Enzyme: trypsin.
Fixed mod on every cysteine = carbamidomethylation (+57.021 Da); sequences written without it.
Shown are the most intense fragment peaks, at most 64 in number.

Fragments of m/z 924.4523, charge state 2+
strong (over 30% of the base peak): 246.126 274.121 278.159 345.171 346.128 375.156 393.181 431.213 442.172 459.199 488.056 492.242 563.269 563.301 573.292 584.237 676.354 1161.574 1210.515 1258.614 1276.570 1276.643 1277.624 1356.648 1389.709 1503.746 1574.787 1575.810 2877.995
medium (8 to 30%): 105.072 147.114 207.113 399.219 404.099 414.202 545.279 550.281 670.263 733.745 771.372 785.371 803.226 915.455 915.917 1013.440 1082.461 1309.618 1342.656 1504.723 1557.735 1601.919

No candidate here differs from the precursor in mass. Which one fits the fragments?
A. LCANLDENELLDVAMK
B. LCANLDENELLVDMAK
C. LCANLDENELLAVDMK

Which one? C, LCANLDENELLAVDMK. Matched b and y ions stand at 8 for A, 7 for B and 11 for C.

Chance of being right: 0.99
Peaks accounted for: [(393.18, "y3"), (459.20, "b4"), (1574.79, "y14"), (1161.57, "y10"), (1258.61, "y11-H2O"), (274.12, "b2"), (1389.71, "y12"), (1503.75, "y13"), (492.24, "y4"), (278.16, "y2"), (1356.65, "b12"), (246.13, "a2"), (442.17, "b4-NH3"), (414.20, "ANLD internal"), (545.28, "y5-H2O"), (915.46, "prec-H2O^2+"), (915.92, "prec-NH3^2+"), (147.11, "y1"), (1557.74, "y14-NH3")]